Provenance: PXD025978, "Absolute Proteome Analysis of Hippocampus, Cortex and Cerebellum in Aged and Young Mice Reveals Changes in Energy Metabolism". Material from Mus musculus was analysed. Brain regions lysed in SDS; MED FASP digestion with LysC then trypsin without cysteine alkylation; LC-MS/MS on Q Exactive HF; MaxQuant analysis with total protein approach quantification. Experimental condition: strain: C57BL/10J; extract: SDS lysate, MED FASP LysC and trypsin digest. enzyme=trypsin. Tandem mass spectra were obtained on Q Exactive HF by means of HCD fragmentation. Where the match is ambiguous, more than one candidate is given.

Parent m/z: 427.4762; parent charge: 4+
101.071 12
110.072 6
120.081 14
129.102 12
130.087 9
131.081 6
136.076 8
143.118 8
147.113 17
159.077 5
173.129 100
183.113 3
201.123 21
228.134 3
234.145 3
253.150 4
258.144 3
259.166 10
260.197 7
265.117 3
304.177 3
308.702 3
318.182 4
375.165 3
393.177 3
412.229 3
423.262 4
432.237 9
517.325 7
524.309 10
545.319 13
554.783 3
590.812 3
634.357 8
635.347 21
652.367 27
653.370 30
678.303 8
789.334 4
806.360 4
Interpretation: FRQIVSAVQYCHQK [near certain, 99%]
Calculated monoisotopic mass: 1705.8722 Da
Backbone bonds with an ion: 7 of 13
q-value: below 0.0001
Measured neutral mass: 1705.876 Da
Fragment annotation:
* 147.11 = y1
* 412.23 = y3
* 678.30 = y5
* 806.36 = y6
* 304.18 = b2
* 432.24 = b3
* 545.32 = b4
* 129.10 = y1-H2O
* 130.09 = y1-NH3
* 258.14 = y2-NH3
* 789.33 = y6-NH3
* 517.33 = a4
* 101.07 = immonium Q
* 110.07 = immonium H
* 120.08 = immonium F
* 136.08 = immonium Y